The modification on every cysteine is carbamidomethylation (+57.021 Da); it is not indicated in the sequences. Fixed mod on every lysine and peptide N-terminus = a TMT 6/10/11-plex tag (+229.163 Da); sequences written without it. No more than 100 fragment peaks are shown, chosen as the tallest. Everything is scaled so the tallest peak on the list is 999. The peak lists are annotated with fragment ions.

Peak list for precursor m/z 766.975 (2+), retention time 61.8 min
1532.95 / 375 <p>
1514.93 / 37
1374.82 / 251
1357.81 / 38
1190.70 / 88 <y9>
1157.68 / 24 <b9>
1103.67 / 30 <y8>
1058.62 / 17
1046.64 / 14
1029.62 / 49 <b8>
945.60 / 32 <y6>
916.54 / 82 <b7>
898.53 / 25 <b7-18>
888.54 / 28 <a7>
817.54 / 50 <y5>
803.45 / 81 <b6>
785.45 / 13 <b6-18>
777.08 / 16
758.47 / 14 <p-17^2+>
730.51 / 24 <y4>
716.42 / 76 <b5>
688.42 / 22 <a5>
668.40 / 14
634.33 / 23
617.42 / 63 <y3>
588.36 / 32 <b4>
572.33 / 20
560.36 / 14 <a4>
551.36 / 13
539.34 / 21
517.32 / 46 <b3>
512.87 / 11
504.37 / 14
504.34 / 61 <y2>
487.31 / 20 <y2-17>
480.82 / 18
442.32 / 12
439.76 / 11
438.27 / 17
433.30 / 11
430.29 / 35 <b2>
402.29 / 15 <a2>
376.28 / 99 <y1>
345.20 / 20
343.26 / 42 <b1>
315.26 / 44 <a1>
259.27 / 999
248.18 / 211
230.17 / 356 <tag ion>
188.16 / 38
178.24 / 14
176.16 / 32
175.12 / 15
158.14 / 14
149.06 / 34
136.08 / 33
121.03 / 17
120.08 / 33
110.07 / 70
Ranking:
- LSSAQSILQK, probability 99%
Molecular formula: C62[13C]8H123N15[15N]2O20; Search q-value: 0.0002; Precursor neutral mass: 1531.935 Da

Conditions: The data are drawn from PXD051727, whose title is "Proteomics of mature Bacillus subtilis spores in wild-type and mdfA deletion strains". Sample: Bacillus subtilis PY79. The sample: strain: PY79; material: mature spores; extract: high pH reversed-phase peptide fraction; fraction: 7. Digestion protease: trypsin. Spectra from Orbitrap Fusion.